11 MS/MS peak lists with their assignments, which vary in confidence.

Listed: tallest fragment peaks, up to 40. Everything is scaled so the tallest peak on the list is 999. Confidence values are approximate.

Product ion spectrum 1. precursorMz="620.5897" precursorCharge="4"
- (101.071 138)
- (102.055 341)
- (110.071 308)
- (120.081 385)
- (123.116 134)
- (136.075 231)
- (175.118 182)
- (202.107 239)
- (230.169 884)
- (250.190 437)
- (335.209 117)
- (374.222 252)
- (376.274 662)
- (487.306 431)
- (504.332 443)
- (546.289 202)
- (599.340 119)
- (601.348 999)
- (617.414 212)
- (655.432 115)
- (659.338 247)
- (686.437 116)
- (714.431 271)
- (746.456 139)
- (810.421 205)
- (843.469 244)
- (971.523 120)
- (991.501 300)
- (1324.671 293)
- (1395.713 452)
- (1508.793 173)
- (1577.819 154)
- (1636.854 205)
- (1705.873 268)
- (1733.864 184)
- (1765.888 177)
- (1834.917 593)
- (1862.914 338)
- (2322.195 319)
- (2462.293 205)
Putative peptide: no peptide assigned

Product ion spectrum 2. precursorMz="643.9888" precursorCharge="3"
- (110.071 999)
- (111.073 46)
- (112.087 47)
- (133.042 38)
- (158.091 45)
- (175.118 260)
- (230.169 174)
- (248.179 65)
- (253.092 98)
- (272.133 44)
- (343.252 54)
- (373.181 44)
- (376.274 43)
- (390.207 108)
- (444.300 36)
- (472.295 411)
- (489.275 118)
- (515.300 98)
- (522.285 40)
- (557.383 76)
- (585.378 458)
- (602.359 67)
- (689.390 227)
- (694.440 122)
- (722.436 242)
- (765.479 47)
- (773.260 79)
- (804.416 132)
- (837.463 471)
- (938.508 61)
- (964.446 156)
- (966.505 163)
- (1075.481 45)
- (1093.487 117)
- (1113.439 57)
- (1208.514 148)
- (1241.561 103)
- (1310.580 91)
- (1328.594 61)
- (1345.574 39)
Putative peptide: (+229.16)-LEIHN(+0.98)EC(+57.02)DSLVTNR
Confidence: 0.99
Explained intensity: 93%; Taxon: Nematostella vectensis; Order not fixed by the main ion series: T12-N13
Fragment assignments: 175.118 = y1, 390.207 = y3, 489.275 = y4, 602.359 = y5, 689.390 = y6, 804.416 = y7, 964.446 = y8, 1093.487 = y9, 1208.514 = y10, 1345.574 = y11, 343.252 = b1, 472.295 = b2, 585.378 = b3, 722.436 = b4, 837.463 = b5, 966.505 = b6, 1241.561 = b8, 1328.594 = b9, 158.091 = y1-NH3, 272.133 = y2-NH3, 373.181 = y3-NH3, 1075.481 = y9-H2O, 1310.580 = b9-H2O, 444.300 = a2, 557.383 = a3, 694.440 = a4, 938.508 = a6, 253.092 = internal HN(+0.98), 110.071 = immonium H, 112.087 = immonium R-NH3, 133.042 = immonium C(cam), 230.169 = tag ion, 111.073 = immonium H isotope

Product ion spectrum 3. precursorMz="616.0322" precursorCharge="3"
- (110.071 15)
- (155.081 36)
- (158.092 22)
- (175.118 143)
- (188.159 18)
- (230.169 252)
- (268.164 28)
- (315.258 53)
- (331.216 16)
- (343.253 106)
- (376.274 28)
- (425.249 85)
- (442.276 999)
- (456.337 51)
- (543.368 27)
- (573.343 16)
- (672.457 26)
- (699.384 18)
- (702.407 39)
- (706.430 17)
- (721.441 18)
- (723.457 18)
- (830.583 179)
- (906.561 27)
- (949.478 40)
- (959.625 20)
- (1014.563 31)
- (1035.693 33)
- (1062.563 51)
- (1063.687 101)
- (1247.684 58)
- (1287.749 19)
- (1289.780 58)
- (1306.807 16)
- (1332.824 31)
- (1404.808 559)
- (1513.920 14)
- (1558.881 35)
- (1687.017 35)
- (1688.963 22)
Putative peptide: (+229.16)-IISYK(+229.16)PEDPGIR
Confidence: 0.99
Explained intensity: 79%; Taxon: Nematostella vectensis; Order not fixed by the main ion series: P6-E7, P9-G10
Fragment assignments: 175.118 = y1, 442.276 = y4, 343.253 = b1, 456.337 = b2, 543.368 = b3, 706.430 = b4, 1063.687 = b5, 1289.780 = b7, 1404.808 = b8, 1558.881 = b10, 158.092 = y1-NH3, 425.249 = y4-NH3, 315.258 = a1, 1035.693 = a5, 155.081 = internal PG, 268.164 = internal PGI, 699.384 = internal K(+229.16)PED, 721.441 = internal ISYK(+229.16), 230.169 = tag ion

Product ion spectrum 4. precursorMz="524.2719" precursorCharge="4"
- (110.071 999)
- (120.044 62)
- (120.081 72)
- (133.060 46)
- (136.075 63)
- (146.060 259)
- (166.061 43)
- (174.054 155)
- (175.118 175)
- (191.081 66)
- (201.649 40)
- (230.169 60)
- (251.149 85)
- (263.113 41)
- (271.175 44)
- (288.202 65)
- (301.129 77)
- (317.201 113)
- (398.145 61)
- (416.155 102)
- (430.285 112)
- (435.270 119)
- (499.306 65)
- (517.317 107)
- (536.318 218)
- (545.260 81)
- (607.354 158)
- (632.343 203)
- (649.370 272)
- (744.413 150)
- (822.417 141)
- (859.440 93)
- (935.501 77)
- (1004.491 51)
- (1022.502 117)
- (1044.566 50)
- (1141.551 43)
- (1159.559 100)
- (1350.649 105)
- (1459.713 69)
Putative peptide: (+229.16)-SLSDW(+3.99)LHYDHATFLR
Confidence: 0.90
Explained intensity: 75%; Taxon: Nematostella vectensis; Order not fixed by the main ion series: none
Fragment assignments: 175.118 = y1, 288.202 = y2, 435.270 = y3, 536.318 = y4, 607.354 = y5, 744.413 = y6, 859.440 = y7, 1022.502 = y8, 1159.559 = y9, 317.201 = b1, 430.285 = b2, 517.317 = b3, 632.343 = b4, 822.417 = b5, 935.501 = b6, 1350.649 = b9, 271.175 = y2-NH3, 1004.491 = y8-H2O, 1141.551 = y9-H2O, 499.306 = b3-H2O, 251.149 = internal LH, 301.129 = internal HY, 416.155 = internal HYD, 110.071 = immonium H, 120.081 = immonium F, 136.075 = immonium Y, 230.169 = tag ion

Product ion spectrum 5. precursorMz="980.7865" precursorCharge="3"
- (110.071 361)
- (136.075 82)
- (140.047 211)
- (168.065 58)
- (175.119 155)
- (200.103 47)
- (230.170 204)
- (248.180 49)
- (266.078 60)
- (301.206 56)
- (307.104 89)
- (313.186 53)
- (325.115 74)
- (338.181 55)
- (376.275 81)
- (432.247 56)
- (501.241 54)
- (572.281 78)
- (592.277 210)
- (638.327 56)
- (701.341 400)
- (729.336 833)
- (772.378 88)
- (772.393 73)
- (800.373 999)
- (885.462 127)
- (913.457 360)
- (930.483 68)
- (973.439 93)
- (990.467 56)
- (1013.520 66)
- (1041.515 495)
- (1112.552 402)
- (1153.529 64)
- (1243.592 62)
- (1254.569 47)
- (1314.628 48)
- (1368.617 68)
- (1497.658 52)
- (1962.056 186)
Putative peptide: (+229.16)-AMC(+57.02)HAIQAMAEENTYW(+31.99)SLAYYR
Confidence: 0.90
Explained intensity: 86%; Taxon: Nematostella vectensis; Order not fixed by the main ion series: S17-L18
Fragment assignments: 175.119 = y1, 338.181 = y2, 501.241 = y3, 572.281 = y4, 772.393 = y6, 990.467 = y7, 1153.529 = y8, 1254.569 = y9, 1368.617 = y10, 1497.658 = y11, 301.206 = b1, 432.247 = b2, 592.277 = b3, 729.336 = b4, 800.373 = b5, 913.457 = b6, 1041.515 = b7, 1112.552 = b8, 1243.592 = b9, 1314.628 = b10, 973.439 = y7-NH3, 701.341 = a4, 772.378 = a5, 885.462 = a6, 1013.520 = a7, 200.103 = internal QA, 313.186 = internal AIQ, 110.071 = immonium H, 136.075 = immonium Y, 230.170 = tag ion

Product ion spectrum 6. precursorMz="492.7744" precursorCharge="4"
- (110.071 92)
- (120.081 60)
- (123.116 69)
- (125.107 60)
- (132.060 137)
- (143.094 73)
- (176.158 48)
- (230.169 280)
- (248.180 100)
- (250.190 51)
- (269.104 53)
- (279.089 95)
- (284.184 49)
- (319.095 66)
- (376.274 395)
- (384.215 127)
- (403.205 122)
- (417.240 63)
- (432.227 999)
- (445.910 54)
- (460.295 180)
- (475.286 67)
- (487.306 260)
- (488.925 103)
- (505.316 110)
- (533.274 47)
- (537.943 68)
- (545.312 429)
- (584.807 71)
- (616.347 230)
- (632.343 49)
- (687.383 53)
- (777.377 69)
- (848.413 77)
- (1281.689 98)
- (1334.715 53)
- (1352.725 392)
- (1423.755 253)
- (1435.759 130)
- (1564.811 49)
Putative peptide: (+229.16)-SDLAALVQLVGEEK(+229.16) with a calcium ion in place of two protons (+37.947 Da) (unlocalised)
Confidence: 0.90
Taxon: Nematostella vectensis
Fragment assignments: 376.274 = y1, 505.316 = y2, 584.807 = y8 2+, 1281.689 = y9, 1352.725 = y10, 1423.755 = y11, 432.227 = b2, 545.312 = b3, 616.347 = b4, 687.383 = b5, 487.306 = y2-H2O, 632.343 = y9-H2O 2+, 1334.715 = y10-H2O, 230.169 = tag ion

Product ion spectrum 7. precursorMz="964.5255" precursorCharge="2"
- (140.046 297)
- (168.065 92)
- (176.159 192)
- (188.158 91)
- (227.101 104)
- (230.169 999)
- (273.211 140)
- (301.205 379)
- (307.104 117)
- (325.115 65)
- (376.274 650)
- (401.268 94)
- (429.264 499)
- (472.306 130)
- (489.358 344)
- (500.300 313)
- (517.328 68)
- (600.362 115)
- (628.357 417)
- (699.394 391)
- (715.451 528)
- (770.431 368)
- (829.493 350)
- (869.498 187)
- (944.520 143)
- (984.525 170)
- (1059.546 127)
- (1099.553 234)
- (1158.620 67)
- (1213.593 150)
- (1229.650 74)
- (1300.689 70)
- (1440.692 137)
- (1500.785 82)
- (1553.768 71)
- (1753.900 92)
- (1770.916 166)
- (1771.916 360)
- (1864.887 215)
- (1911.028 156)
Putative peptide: (+229.16)-AQAQAAVDDNPEIK(+229.16)
Confidence: 0.99
Explained intensity: 76%; Taxon: Nematostella vectensis; Order not fixed by the main ion series: P11-E12
Fragment assignments: 376.274 = y1, 489.358 = y2, 715.451 = y4, 829.493 = y5, 944.520 = y6, 1059.546 = y7, 1158.620 = y8, 1229.650 = y9, 1300.689 = y10, 301.205 = b1, 429.264 = b2, 500.300 = b3, 628.357 = b4, 699.394 = b5, 770.431 = b6, 869.498 = b7, 984.525 = b8, 1099.553 = b9, 1213.593 = b10, 273.211 = a1, 401.268 = a2, 472.306 = a3, 600.362 = a4, 227.101 = internal PE, 230.169 = tag ion

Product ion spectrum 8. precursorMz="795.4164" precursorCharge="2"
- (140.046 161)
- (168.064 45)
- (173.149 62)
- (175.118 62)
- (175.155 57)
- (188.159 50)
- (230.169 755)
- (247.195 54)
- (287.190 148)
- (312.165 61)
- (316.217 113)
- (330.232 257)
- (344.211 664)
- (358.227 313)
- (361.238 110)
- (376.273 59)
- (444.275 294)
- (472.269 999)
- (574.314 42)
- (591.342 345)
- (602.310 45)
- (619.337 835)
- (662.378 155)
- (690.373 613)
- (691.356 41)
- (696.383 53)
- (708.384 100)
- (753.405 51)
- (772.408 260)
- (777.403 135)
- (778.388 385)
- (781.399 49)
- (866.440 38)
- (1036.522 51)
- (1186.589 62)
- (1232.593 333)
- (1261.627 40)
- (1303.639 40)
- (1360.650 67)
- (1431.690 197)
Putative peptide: (+229.16)-GALGETGGRGGPGPR + a sodium ion in place of a proton (+21.982 Da) (site open)
Confidence: 0.40
Fragment assignments: 175.118 = y1, 696.383 = y7, 753.405 = y8, 1232.593 = y13, 1303.639 = y14, 287.190 = b1, 358.227 = b2, 1261.627 = b12, 312.165 = y3-NH3, 330.232 = a2, 230.169 = tag ion

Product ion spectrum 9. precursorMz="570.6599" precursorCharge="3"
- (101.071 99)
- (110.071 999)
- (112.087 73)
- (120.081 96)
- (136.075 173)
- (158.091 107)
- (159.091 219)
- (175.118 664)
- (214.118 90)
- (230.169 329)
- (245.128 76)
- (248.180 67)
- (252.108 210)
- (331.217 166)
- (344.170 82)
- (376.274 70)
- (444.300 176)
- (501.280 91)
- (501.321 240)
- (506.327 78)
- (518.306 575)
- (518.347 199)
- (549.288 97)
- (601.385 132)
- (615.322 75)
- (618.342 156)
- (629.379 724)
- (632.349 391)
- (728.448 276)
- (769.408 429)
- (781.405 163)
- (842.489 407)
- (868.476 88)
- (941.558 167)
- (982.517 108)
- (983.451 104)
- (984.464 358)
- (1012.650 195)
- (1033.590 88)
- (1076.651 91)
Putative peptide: (+229.16)-TLGQVNVHNPFVR
Confidence: 0.99
Explained intensity: 76%; Taxon: Nematostella vectensis; Order not fixed by the main ion series: P10-V12
Fragment assignments: 175.118 = y1, 518.306 = y4, 632.349 = y5, 769.408 = y6, 868.476 = y7, 982.517 = y8, 331.217 = b1, 444.300 = b2, 501.321 = b3, 629.379 = b4, 728.448 = b5, 842.489 = b6, 941.558 = b7, 158.091 = y1-NH3, 501.280 = y4-NH3, 615.322 = y5-NH3, 601.385 = a4, 214.118 = internal VN, 245.128 = internal PF, 252.108 = internal HN, 101.071 = immonium Q, 110.071 = immonium H, 112.087 = immonium R-NH3, 120.081 = immonium F, 230.169 = tag ion

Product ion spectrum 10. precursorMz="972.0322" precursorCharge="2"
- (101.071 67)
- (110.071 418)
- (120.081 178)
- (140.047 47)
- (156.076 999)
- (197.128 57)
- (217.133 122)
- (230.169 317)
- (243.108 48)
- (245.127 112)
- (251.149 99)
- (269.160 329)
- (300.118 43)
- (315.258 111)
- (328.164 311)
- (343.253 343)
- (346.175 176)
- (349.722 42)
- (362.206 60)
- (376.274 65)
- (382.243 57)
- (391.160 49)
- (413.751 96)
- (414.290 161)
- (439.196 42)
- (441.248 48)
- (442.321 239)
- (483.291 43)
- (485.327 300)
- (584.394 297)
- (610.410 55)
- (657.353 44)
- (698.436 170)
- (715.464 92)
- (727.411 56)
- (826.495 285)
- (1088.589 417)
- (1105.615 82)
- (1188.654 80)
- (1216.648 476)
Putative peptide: (+229.16)-LAAVNQFDQPFTILH
Confidence: 0.99
Explained intensity: 86%; Taxon: Nematostella vectensis; Order not fixed by the main ion series: F7-D8, P10-F11
Fragment assignments: 156.076 = y1, 269.160 = y2, 382.243 = y3, 483.291 = y4, 727.411 = y6, 343.253 = b1, 414.290 = b2, 485.327 = b3, 584.394 = b4, 698.436 = b5, 826.495 = b6, 1088.589 = b8, 1216.648 = b9, 251.149 = y2-H2O, 315.258 = a1, 1188.654 = a9, 217.133 = internal PF-CO, 243.108 = internal NQ, 245.127 = internal PF, 328.164 = internal PFT-H2O, 346.175 = internal PFT, 362.206 = internal FTI, 391.160 = internal QFD, 101.071 = immonium Q, 110.071 = immonium H, 120.081 = immonium F, 230.169 = tag ion

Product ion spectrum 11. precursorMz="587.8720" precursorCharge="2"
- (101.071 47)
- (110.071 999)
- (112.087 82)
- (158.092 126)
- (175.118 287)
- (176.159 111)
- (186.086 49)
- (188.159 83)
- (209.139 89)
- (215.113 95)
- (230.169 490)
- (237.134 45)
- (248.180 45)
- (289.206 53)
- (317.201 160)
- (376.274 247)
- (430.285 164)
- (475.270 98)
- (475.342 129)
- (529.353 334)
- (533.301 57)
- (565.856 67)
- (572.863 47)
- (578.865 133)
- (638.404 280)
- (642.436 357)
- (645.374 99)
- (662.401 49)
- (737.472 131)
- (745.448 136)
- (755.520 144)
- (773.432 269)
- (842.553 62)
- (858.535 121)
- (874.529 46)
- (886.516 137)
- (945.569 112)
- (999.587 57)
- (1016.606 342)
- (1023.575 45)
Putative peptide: (+229.16)-TVVILSTGR
Confidence: 0.75
Fragment assignments: 175.118 = y1, 533.301 = y5, 745.448 = y7, 430.285 = b2, 529.353 = b3, 642.436 = b4, 755.520 = b5, 842.553 = b6, 158.092 = y1-NH3, 215.113 = y2-NH3, 578.865 = precursor-H2O 2+, 112.087 = immonium R-NH3, 230.169 = tag ion

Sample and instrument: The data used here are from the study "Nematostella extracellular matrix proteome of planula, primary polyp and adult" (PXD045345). The material is from Nematostella vectensis. Protein cleavage by trypsin. The spectra were recorded on Q Exactive.